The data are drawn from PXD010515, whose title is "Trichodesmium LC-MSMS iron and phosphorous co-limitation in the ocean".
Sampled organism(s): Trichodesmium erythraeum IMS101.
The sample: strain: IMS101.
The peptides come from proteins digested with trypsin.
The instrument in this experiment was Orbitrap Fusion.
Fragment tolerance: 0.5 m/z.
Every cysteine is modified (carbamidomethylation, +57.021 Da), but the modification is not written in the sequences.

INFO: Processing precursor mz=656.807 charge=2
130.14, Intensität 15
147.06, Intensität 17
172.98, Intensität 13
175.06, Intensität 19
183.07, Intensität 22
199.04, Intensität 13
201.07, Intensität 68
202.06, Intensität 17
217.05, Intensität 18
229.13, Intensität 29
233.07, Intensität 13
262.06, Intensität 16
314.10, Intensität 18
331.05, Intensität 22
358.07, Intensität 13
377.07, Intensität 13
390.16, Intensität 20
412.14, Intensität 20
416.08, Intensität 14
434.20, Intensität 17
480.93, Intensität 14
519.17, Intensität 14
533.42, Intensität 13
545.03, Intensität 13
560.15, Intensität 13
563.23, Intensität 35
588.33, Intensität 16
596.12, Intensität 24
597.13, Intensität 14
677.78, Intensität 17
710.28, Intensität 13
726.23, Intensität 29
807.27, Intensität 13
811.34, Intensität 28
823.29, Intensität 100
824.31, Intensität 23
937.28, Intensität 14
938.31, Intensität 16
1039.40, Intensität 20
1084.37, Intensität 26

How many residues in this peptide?
11 amino acid residues.

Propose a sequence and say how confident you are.
EVFNPYEESAK
Conf.: very strong, 99%

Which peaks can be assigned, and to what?
y1 (147.06), a2 (201.07), b2 (229.13), b3-H2O (358.07), y7++ (412.14), y4-H2O (416.08), y4 (434.20), y5 (563.23), y6 (726.23), y7 (823.29), y7 13C (824.31), y8 (937.28), y9 (1084.37)